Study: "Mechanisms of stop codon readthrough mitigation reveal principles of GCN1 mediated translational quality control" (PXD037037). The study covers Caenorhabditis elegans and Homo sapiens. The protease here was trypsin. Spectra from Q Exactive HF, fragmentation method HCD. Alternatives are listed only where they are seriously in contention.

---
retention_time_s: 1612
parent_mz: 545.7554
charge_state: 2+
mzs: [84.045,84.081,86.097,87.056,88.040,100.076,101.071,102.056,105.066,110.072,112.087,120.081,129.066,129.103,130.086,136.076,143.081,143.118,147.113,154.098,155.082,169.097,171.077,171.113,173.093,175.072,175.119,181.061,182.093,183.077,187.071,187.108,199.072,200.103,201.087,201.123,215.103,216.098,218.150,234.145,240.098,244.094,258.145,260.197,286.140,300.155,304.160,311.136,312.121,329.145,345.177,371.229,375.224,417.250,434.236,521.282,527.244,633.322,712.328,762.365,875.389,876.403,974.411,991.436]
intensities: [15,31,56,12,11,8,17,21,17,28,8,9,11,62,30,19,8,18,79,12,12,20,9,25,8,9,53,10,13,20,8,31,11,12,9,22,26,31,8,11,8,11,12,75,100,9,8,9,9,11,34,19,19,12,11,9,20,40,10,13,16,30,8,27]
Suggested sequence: VDNESELER, firm, 99%
Chemical formula: C43H71N13O20 | Theoretical neutral mass: 1089.4938 Da | Mass error: +2.2 ppm | From protein: COA8 family protein Y39B6A.34, mitochondrial (Y39B6A.34, Q8MYM9) | Protein's organism: Caenorhabditis elegans | Stretches of unproven order: S5-E6
Peak labels:
175.12  y1
304.16  y2
417.25  y3
633.32  y5
762.37  y6
876.40  y7
991.44  y8
215.10  b2
329.15  b3
974.41  y8-NH3
311.14  b3-H2O
312.12  b3-NH3
187.11  a2
84.05  Imm-E-H2O
86.10  Imm-L/I
87.06  Imm-N
88.04  Imm-D
102.06  Imm-E
112.09  Imm-R-NH3